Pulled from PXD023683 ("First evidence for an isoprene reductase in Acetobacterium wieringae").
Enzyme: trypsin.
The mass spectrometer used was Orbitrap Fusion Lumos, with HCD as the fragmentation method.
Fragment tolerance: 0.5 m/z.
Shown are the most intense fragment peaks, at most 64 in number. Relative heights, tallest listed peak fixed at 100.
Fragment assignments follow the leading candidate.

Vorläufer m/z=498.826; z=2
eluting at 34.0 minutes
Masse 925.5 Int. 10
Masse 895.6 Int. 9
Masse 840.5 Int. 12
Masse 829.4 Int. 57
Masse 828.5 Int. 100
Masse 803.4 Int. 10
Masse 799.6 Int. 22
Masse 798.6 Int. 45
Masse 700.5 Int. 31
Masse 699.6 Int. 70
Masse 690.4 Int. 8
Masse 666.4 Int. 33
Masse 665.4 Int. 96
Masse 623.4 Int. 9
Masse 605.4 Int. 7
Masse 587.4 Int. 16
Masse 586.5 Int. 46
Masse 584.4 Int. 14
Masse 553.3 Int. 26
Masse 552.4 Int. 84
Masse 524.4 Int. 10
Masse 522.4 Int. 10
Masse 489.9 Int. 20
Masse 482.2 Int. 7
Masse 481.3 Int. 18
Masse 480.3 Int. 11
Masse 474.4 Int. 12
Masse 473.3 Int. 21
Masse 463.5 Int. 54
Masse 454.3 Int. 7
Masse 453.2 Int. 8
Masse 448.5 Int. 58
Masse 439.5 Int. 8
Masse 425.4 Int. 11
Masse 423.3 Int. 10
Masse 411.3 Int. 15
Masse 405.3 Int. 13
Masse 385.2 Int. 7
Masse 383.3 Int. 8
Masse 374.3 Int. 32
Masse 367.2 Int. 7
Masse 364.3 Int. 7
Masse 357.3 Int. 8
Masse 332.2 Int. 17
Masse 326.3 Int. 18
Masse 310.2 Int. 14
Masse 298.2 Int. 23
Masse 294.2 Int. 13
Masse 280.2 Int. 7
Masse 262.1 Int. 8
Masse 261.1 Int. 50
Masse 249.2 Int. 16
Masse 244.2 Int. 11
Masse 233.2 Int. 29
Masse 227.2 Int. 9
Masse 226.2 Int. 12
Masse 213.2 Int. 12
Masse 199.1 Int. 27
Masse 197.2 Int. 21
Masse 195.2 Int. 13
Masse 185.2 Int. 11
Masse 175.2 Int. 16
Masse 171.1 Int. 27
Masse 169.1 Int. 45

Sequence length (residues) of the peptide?
Peptide length = 9 residues.

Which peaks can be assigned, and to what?
261.1	y2
374.3	y3
473.3	y4
586.5	y5
699.6	y6
798.6	y7
895.6	y8
448.5	y8²⁺
199.1	b2
298.2	b3
411.3	b4
524.4	b5
623.4	b6
244.2	y2-NH3
357.3	y3-NH3
280.2	b3-H2O
605.4	b6-H2O
171.1	a2
383.3	a4
489.9	prec-H2O²⁺
587.4	y5 13C
700.5	y6 13C
799.6	y7 13C

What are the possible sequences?
TPVILVINK
Estimated confidence: 99%